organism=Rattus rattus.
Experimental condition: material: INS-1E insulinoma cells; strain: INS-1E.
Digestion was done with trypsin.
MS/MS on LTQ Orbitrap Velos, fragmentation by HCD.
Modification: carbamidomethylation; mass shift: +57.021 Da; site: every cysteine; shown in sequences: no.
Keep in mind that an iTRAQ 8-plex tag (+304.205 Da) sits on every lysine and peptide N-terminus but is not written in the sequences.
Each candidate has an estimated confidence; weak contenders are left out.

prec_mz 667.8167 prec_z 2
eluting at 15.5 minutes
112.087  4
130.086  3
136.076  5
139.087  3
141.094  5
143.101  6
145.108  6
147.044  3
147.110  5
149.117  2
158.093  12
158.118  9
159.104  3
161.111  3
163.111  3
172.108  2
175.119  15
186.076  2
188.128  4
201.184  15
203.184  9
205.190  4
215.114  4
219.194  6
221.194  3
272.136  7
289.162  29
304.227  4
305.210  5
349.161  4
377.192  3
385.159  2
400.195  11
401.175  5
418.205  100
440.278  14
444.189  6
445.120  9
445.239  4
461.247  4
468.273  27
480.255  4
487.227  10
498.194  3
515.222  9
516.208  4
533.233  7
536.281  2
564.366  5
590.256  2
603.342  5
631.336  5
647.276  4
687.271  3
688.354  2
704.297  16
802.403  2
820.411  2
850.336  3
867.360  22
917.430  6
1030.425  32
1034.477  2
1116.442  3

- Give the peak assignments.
  175.119 [y1], 289.162 [y3], 418.205 [y4], 533.233 [y5], 590.256 [y6], 647.276 [y7], 704.297 [y8], 867.360 [y9], 468.273 [b1], 631.336 [b2], 688.354 [b3], 802.403 [b5], 917.430 [b6], 158.093 [y1-NH3], 215.114 [y2-NH3], 272.136 [y3-NH3], 400.195 [y4-H2O], 401.175 [y4-NH3], 515.222 [y5-H2O], 516.208 [y5-NH3], 687.271 [y8-NH3], 850.336 [y9-NH3], 440.278 [a1], 603.342 [a2], 112.087 [imm. R-NH3], 136.076 [imm. Y], 305.210 [cleaved tag]

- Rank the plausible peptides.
  1. YYGGGN[+0.9840]EGGR 0.99

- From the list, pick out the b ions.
  b1, b2, b3, b5 and b6.

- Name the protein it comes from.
  Heterogeneous nuclear ribonucleoprotein L (Hnrnpl, F1LQ48, Rattus norvegicus), residues 47 to 56.